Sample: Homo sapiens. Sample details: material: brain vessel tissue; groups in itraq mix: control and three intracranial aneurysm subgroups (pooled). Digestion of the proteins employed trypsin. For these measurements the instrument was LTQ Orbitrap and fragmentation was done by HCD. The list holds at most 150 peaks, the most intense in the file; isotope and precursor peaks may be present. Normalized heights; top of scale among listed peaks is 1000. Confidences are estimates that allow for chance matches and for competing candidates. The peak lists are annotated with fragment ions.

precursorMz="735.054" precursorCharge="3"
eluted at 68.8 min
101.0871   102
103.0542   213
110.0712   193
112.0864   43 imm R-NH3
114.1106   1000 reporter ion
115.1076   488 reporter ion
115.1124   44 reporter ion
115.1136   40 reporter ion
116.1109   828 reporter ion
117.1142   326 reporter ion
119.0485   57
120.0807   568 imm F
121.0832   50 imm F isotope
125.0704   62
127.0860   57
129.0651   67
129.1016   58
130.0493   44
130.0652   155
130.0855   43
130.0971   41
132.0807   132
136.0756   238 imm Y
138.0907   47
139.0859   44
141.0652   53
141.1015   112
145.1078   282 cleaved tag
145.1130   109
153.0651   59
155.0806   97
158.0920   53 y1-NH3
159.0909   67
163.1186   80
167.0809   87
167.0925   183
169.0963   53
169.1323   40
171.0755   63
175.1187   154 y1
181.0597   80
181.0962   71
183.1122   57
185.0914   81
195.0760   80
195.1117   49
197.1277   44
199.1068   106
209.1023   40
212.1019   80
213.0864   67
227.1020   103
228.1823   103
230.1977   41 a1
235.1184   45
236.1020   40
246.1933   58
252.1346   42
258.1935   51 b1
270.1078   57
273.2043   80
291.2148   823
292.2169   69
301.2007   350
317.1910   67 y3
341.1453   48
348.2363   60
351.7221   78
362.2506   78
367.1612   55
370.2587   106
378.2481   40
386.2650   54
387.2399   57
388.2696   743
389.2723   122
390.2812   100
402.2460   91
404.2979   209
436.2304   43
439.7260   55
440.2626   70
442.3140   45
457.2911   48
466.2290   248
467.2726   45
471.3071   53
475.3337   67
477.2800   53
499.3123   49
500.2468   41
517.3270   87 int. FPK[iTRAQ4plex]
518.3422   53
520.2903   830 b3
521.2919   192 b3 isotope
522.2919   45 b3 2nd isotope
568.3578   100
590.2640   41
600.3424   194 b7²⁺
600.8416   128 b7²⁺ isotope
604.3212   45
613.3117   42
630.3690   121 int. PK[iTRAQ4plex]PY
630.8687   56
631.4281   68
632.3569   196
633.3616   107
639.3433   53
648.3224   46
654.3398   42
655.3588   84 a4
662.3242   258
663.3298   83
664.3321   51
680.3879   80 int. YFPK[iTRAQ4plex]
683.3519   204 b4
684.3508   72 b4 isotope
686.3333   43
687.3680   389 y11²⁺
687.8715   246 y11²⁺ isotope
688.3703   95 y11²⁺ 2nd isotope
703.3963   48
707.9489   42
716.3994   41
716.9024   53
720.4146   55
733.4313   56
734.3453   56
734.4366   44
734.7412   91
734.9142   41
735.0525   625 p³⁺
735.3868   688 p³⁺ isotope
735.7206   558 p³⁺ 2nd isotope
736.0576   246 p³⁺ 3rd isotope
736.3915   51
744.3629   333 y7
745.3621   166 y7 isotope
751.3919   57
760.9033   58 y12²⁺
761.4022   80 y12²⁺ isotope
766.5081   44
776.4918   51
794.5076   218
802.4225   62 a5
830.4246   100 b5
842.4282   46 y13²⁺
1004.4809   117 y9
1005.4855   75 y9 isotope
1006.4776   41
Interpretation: [iTRAQ4plex]-LFDYFPK[iTRAQ4plex]PYPNSEAAR
Chance of being right: 99%
Mods: an iTRAQ 4-plex tag on the N-terminus and an iTRAQ 4-plex tag on K7
Calculated mass: 2202.1353 Da
Bond coverage: 8 of 15
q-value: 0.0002
Species: Homo sapiens
Order taken from the database: F2-D3, P6-K7, P8-Y9, P10-E13